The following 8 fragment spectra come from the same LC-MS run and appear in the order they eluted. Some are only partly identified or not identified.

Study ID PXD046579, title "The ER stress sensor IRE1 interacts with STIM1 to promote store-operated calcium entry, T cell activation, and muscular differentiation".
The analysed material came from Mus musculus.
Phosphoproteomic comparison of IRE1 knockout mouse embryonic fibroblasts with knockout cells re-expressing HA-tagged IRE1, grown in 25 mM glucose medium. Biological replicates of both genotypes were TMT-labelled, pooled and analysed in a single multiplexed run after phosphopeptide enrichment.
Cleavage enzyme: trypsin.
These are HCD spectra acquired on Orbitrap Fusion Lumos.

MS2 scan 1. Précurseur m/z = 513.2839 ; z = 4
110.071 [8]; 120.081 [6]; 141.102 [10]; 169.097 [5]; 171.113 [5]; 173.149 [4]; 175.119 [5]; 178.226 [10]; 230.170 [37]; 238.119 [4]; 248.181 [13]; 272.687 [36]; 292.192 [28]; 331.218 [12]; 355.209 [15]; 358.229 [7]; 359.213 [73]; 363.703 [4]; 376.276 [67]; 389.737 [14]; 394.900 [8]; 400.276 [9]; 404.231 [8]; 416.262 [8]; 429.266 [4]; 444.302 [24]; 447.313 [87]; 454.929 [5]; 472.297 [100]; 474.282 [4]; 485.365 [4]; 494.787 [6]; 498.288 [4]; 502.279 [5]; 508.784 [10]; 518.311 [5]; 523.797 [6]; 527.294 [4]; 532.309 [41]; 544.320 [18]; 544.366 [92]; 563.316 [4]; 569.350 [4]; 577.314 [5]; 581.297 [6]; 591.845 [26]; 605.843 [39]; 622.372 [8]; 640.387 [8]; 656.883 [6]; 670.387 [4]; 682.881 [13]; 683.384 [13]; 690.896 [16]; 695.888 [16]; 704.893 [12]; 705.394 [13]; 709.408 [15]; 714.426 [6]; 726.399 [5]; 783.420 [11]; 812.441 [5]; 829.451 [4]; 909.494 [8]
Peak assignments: Imm-F at 120.08, int PA-CO at 141.10, int PA at 169.10, tag ion at 230.17, y3++ at 272.69, a1 at 331.22, int PTR at 355.21, b1 at 359.21, y1 at 376.28, a2 at 444.30, y2 at 447.31, b2 at 472.30, int PTRF at 502.28, prec-H2O++++ at 508.78, b8-H3PO4++ at 532.31, y3 at 544.37, b3 at 569.35, b8++ at 581.30, b9-H3PO4++ at 605.84, y9++ at 622.37, b4 at 640.39, y10-H3PO4++ at 656.88, b11-H3PO4++ at 704.89, b11-H3PO4++ isotope at 705.39, b5-H3PO4 at 709.41
Sequence: (+229.16)-EIPAS(+79.97)PTRFPTPAK(+229.16), 0.98
Elemental formula: C85[13C]8H151N20[15N]2O27P | Precursor mass error: -0.0 ppm | Bond coverage: 9 of 13 | Organism: Mus musculus

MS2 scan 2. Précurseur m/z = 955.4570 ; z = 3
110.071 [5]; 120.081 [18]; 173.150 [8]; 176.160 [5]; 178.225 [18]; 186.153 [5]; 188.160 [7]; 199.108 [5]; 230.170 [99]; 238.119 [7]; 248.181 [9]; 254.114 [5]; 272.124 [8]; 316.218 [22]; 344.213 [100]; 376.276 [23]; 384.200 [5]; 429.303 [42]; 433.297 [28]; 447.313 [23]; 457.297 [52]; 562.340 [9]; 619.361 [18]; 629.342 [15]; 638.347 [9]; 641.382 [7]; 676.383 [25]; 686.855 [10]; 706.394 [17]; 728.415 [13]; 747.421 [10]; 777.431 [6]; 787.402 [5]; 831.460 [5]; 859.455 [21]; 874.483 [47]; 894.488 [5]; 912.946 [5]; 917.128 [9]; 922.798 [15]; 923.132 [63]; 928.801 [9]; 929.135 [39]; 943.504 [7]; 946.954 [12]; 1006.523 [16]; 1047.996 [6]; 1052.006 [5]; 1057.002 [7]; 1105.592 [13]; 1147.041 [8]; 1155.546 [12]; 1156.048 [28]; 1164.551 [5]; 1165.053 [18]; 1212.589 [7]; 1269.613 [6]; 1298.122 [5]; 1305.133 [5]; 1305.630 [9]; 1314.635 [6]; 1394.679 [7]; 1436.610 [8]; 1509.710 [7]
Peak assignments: Imm-F at 120.08, tag ion at 230.17, int PSS-H2O at 254.11, int PSS at 272.12, a1 at 316.22, b1 at 344.21, y1 at 376.28, a2 at 429.30, y2 at 433.30, b2 at 457.30, y3 at 562.34, y4 at 619.36, y11-H3PO4++ at 629.34, b4 at 641.38, y12-H3PO4++ at 686.86, y5 at 706.39, b5 at 728.42, y6 at 777.43, a6 at 831.46, b6 at 859.46, y7 at 874.48, prec-H3PO4+++ at 922.80, y8-H3PO4 at 943.50, b16-H3PO4++ at 946.95, b7 at 1006.52, b8 at 1105.59, y21-H3PO4++ at 1155.55, y21-H3PO4++ isotope at 1156.05, b11 at 1394.68, b12 at 1509.71
Sequence: (+229.16)-NLPSSMFVSSDDASRS(+79.97)PASGEGK(+229.16), 0.90; alternatively (+229.16)-NLPSSMFVSSDDAS(+79.97)RSPASGEGK(+229.16), 0.05
These differ only in where the modification sits.
Elemental formula: C111[13C]8H193N30[15N]2O45PS | Precursor mass error: +0.9 ppm | Bond coverage: 16 of 22 | Organism: Mus musculus

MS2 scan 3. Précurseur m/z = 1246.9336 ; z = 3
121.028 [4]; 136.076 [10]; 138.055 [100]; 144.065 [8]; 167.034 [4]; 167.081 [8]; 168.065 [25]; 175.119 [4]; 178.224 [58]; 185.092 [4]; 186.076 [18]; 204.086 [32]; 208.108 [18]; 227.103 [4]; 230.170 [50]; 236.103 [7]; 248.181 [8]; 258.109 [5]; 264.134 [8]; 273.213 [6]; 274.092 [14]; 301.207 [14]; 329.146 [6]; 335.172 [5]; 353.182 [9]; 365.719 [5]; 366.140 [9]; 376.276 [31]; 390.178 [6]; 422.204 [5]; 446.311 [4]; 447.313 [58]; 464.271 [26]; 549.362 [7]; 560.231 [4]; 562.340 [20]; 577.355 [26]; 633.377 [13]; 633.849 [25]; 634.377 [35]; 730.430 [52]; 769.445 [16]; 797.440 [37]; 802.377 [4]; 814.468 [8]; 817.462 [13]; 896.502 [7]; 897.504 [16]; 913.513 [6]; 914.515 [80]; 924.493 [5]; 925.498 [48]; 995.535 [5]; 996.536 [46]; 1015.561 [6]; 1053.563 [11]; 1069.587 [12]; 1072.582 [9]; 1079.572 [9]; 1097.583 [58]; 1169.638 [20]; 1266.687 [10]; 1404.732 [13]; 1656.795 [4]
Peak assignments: Imm-Y at 136.08, int PS-H2O at 167.08, int PS at 185.09, tag ion at 230.17, int ADA at 258.11, a1 at 273.21, b1 at 301.21, int PSGS at 329.15, int PPGT at 353.18, y5++ at 365.72, y1 at 376.28, y2 at 447.31, b2 at 464.27, a3 at 549.36, y3 at 562.34, b3 at 577.36, y4 at 633.38, y11++ at 633.85, b4 at 634.38, y5 at 730.43, a5 at 769.45, b5 at 797.44, y6 at 817.46, y7-H2O at 896.50, a6 at 897.50, y7 at 914.52, b6 at 925.50, b7 at 996.54, y8 at 1015.56, a8 at 1069.59, y9 at 1072.58, b8-H2O at 1079.57, b8 at 1097.58, y10 at 1169.64, y11 at 1266.69, b15 at 1656.80
Sequence: (+229.16)-AYLGYQATPSGSSGSLSTSSSSS(+79.97)PPGTPSPADAK(+229.16), 0.30; alternatively (+229.16)-AYLGYQATPSGSSGSLS(+79.97)TSSSSSPPGTPSPADAK(+229.16), 0.10; alternatively (+229.16)-AYLGYQATPSGSSGSLSTS(+79.97)SSSSPPGTPSPADAK(+229.16), 0.10; alternatively (+229.16)-AYLGYQATPSGSSGSLSTSS(+79.97)SSSPPGTPSPADAK(+229.16), 0.10; alternatively other, 0.40
These differ only in where the modification sits.

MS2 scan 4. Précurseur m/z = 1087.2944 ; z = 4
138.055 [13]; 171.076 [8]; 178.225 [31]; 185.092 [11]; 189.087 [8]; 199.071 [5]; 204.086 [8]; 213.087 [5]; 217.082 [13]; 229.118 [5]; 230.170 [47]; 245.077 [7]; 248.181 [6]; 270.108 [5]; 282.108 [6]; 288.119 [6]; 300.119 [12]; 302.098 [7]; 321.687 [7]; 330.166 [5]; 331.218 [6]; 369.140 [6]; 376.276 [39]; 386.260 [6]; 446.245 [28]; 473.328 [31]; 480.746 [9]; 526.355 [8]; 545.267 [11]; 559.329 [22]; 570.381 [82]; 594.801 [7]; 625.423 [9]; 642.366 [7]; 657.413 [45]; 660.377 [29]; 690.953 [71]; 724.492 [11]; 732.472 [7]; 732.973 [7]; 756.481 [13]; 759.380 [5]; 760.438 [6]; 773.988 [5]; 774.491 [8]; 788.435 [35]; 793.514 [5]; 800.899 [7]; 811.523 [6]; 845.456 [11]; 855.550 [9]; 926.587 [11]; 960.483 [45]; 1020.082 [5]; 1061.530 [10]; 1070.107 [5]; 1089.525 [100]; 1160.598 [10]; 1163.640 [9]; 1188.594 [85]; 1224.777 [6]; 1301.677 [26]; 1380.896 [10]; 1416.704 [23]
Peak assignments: int TS-H2O at 171.08, int SP at 185.09, int TS at 189.09, int DT-H2O at 199.07, int DT at 217.08, int DL at 229.12, tag ion at 230.17, int DE at 245.08, int SEA-H2O at 270.11, int SEA at 288.12, int GDE at 302.10, int DLT at 330.17, b1 at 331.22, y1 at 376.28, b2 at 446.25, y2 at 473.33, int PK(+229.16)A at 526.36, b3 at 559.33, y3 at 570.38, int PK(+229.16)AV at 625.42, b4-H2O at 642.37, y4 at 657.41, b4 at 660.38, y9++ at 690.95, int PK(+229.16)AVV at 724.49, y10-H3PO4++ at 732.47, y10-H3PO4++ isotope at 732.97, y5 at 756.48, a5 at 760.44, b5 at 788.44, int PK(+229.16)AVVS at 811.52, b6 at 845.46, y6 at 855.55, y7 at 926.59, b7 at 960.48, a8 at 1061.53, b8 at 1089.53, a9 at 1160.60, b9 at 1188.59, b10 at 1301.68, y9 at 1380.90, b11 at 1416.70
Sequence: (+229.16)-TDLTQGDEVIDTTSEAGETSSTSETT(+79.97)PK(+229.16)AVVSPPK(+229.16), 0.55; alternatively (+229.16)-TDLTQGDEVIDTT(+79.97)SEAGETSSTSETTPK(+229.16)AVVSPPK(+229.16), 0.10; alternatively (+229.16)-TDLTQGDEVIDTTS(+79.97)EAGETSSTSETTPK(+229.16)AVVSPPK(+229.16), 0.05; alternatively (+229.16)-TDLTQGDEVIDTTSEAGETS(+79.97)STSETTPK(+229.16)AVVSPPK(+229.16), 0.05; alternatively other, 0.25
These differ only in where the modification sits.

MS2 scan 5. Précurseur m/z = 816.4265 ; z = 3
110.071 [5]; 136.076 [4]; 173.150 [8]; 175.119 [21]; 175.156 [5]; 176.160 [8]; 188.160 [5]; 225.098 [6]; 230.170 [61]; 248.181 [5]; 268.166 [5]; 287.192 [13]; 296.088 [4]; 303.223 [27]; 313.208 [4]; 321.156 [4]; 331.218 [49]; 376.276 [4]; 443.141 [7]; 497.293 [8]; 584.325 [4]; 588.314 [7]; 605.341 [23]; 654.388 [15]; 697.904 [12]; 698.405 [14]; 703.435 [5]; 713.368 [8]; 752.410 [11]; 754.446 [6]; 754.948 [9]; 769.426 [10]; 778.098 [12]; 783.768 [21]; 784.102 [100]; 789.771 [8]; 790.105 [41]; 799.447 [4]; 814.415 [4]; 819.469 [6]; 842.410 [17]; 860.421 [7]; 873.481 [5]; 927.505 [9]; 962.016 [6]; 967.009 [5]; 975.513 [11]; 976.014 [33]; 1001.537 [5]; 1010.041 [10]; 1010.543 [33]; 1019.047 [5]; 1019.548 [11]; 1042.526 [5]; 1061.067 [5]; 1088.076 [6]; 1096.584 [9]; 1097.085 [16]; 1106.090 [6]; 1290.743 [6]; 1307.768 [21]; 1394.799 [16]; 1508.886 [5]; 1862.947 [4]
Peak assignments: Imm-Y at 136.08, y1 at 175.12, tag ion at 230.17, int PGL at 268.17, a1 at 303.22, y2-NH3 at 321.16, b1 at 331.22, b3-H3PO4 at 497.29, b4-H3PO4 at 584.33, y5-NH3 at 588.31, y5 at 605.34, y9++ at 654.39, y10++ at 697.90, y10++ isotope at 698.41, int PTK(+229.16)F at 703.44, b5-H3PO4 at 713.37, y6 at 752.41, y11++ at 754.45, y11++ isotope at 754.95, prec-H3PO4+++ at 783.77, b11-H3PO4++ at 799.45, b6-H3PO4 at 842.41, y16-H3PO4++ at 1010.04, b8-H3PO4 at 1042.53, y9-NH3 at 1290.74, y9 at 1307.77, y10 at 1394.80
Sequence: (+229.16)-TPS(+79.97)SEEISPTK(+229.16)FPGLYR, 0.60; alternatively (+229.16)-TPSS(+79.97)EEISPTK(+229.16)FPGLYR, 0.35
These differ only in where the modification sits.
Organism: Mus musculus

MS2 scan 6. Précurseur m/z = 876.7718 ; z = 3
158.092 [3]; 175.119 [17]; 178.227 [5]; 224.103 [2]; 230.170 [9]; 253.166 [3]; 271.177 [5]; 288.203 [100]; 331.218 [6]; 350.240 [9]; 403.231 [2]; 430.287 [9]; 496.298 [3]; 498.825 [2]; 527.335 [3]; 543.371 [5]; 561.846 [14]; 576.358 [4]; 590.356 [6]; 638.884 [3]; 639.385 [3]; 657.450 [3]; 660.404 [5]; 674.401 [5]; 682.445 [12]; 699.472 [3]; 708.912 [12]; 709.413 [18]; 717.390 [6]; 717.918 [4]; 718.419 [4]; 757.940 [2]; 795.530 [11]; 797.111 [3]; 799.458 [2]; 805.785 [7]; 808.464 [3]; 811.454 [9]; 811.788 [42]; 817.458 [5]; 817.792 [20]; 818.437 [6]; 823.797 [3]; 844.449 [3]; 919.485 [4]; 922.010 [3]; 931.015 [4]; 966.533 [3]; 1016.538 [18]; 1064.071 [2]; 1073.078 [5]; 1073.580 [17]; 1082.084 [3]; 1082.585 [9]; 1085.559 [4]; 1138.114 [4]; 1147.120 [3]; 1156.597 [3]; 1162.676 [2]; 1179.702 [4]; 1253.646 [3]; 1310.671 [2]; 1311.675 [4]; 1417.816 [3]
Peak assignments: y1-NH3 at 158.09, y1 at 175.12, tag ion at 230.17, y2-NH3 at 271.18, y2 at 288.20, b1 at 331.22, b4++ at 350.24, y3 at 403.23, b2 at 430.29, b7++ at 498.83, b8++ at 527.34, b3 at 543.37, b9-H3PO4++ at 561.85, b10-H3PO4++ at 590.36, b11-H3PO4++ at 638.88, b11-H3PO4++ isotope at 639.39, b12-H3PO4++ at 674.40, b4-NH3 at 682.45, b4 at 699.47, y7 at 717.39, b5-NH3 at 795.53, y8 at 818.44, y9 at 919.49, y10 at 1016.54, y11-H3PO4 at 1085.56, y12-H3PO4 at 1156.60, b10-H3PO4 at 1179.70, y13-H3PO4 at 1253.65, y14-H3PO4 at 1310.67, y14-H3PO4 isotope at 1311.68
Sequence: (+229.16)-TVIRLPSGS(+79.97)GPAS(+79.97)PTTGSAVDIR, 0.98
Elemental formula: C103[13C]4H185N30[15N]O41P2 | Precursor mass error: +0.4 ppm | Bond coverage: 13 of 22 | Organism: Mus musculus

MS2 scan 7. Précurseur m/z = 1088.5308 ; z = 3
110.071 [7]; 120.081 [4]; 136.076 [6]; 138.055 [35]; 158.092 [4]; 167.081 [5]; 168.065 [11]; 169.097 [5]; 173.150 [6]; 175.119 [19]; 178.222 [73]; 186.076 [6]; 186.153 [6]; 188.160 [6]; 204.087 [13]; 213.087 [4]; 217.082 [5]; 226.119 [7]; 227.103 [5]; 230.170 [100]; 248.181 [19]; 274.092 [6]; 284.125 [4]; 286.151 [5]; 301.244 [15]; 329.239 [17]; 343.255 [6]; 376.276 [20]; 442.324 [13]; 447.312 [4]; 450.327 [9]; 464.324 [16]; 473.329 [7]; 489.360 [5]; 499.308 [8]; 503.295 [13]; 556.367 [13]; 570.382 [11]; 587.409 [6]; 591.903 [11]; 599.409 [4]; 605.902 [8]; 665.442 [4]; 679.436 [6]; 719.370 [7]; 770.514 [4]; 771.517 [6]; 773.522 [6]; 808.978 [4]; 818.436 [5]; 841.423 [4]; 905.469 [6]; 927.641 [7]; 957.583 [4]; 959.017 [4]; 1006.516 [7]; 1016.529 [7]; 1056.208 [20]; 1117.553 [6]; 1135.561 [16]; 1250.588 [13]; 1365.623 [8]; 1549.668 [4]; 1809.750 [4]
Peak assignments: Imm-F at 120.08, y1-NH3 at 158.09, y1 at 175.12, tag ion at 230.17, y2-NH3 at 286.15, a1 at 301.24, b1 at 329.24, b2 at 442.32, b4++ at 464.32, y4 at 503.30, b6++ at 556.37, b3 at 570.38, int LQK(+229.16) at 599.41, b7++ at 605.90, b8++ at 679.44, y6 at 719.37, b11++ at 808.98, y7 at 818.44, y8 at 905.47, b4 at 927.64, y9 at 1006.52, y10-H2O at 1117.55, y10 at 1135.56, y11 at 1250.59, y12 at 1365.62, y14-H3PO4 at 1549.67
Sequence: (+229.16)-VLQK(+229.16)PSVFGSDS(+79.97)DDDETSVSESLQR, 0.95
Elemental formula: C129[13C]8H222N33[15N]2O54P | Precursor mass error: +1.8 ppm | Bond coverage: 17 of 24 | Organism: Mus musculus

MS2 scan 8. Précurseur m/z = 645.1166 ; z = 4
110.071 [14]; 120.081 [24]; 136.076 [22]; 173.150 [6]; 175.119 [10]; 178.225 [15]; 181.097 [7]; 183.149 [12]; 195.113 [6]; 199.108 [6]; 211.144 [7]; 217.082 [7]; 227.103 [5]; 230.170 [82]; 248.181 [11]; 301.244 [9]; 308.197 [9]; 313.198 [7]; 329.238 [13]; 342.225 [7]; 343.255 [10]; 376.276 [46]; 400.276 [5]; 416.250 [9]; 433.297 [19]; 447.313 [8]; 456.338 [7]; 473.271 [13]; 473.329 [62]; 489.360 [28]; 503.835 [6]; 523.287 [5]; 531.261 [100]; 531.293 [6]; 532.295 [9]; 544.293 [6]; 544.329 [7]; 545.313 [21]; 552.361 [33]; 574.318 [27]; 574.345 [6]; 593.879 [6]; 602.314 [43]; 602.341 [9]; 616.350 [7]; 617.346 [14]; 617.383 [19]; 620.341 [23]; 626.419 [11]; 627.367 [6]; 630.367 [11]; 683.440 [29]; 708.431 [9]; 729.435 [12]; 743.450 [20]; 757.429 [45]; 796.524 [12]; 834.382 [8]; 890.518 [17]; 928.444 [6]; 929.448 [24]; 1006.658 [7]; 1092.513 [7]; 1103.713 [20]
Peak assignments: Imm-H at 110.07, tag ion at 230.17, int IPP at 308.20, y4++ at 342.23, y1 at 376.28, y2 at 489.36, y7++ at 503.84, b3 at 531.26, y8++ at 552.36, y9-H3PO4++ at 593.88, y3 at 626.42, y4 at 683.44, y12-H3PO4++ at 708.43, a5 at 729.44, b5 at 757.43, y5 at 796.52, y7 at 1006.66, y8 at 1103.71
Sequence: (+229.16)-EGDIIPPLTGAT(+79.97)PPLIGHLK(+229.16), 0.95
Elemental formula: C110[13C]8H196N25[15N]2O34P | Precursor mass error: -0.5 ppm | Bond coverage: 9 of 19